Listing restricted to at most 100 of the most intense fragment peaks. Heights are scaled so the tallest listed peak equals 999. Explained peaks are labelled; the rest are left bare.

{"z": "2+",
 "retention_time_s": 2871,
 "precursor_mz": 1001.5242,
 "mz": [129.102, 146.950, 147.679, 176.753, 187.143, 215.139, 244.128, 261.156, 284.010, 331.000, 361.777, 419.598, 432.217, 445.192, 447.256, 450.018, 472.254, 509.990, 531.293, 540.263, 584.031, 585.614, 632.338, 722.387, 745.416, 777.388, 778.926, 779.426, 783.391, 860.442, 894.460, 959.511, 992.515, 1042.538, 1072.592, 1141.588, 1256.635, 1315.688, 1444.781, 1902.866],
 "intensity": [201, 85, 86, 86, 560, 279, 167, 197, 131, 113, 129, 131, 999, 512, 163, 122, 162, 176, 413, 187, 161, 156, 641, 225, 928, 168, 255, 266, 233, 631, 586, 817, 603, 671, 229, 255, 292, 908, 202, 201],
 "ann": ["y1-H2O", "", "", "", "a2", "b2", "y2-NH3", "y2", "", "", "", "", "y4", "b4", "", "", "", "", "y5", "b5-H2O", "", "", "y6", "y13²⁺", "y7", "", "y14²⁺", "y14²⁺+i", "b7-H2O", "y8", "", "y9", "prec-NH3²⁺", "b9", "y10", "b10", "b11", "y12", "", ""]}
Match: TIDDLKDQIVDLTVGNNK via the M+1 peak (high)
Mods: none
Formula: C85H145N23O32
Calculated monoisotopic mass: 2000.0426 Da
Backbone bonds with an ion: 12 of 17
Taxon: Homo sapiens
Observed mass: 2001.034 Da (M+1 peak)
Order taken from the database: T1-I2, D7-Q8, G15-N16, N17-K18

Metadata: In terms of species, the sample is from Homo sapiens. Fragmentation: HCD.